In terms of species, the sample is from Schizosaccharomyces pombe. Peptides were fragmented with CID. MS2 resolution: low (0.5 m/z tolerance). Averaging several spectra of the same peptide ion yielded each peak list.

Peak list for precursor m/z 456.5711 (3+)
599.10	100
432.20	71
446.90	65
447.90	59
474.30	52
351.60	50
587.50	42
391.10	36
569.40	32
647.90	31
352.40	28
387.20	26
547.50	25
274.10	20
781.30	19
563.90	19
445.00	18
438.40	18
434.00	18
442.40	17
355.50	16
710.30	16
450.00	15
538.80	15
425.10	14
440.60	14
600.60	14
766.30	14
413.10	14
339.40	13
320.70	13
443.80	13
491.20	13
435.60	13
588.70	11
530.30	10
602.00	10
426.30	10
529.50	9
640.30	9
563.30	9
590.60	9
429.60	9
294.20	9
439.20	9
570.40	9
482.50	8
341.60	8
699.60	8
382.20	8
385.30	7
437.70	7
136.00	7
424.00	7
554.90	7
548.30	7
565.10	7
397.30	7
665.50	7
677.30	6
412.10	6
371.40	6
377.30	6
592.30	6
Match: KEEC[+57.0215]YALSLVR
P(correct): 99%
Modifications: carbamidomethylation on C4
Elemental formula: C59H98N16O19S
Calculated mass: 1366.6915 Da
Intensity explained: 22%
Source protein: Uncharacterized protein ely5 (ely5, O94384)
Order not fixed by the main ion series: K1-Y5, S8-R11
Annotated peaks: 136.00 = imm Y, 274.10 = y2 or b4++, 294.20 = y5++, 382.20 = b6-H2O++, 387.20 = b3 or y3, 391.10 = b6++, 474.30 = y4, 491.20 = b8++ or y8++, 538.80 = b9-H2O++, 587.50 = y5, 710.30 = b5, 781.30 = b6